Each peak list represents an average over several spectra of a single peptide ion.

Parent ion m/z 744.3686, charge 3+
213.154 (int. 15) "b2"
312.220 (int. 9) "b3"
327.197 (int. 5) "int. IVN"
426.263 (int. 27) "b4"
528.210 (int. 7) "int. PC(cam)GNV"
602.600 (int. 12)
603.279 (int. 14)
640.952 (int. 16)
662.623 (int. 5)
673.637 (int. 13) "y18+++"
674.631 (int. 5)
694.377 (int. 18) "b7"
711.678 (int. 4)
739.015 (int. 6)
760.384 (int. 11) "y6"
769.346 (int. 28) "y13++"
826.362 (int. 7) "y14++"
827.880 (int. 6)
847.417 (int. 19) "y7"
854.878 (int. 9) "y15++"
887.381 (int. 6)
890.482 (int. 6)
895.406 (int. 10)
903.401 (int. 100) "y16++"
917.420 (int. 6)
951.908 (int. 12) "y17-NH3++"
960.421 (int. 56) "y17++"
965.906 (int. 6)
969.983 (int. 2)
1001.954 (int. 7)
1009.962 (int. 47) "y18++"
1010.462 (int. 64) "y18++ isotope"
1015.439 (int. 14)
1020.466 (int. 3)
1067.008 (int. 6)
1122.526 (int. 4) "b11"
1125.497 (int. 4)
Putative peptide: VIVNPGNPC(cam)GNVYSYEHLAK (confidence 99%)
Modifications: carbamidomethylation on C9 | Explained intensity: 77% | Cleavages seen: 9 of 19

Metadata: Origin (species): Zea mays. Spectra were acquired by CID fragmentation.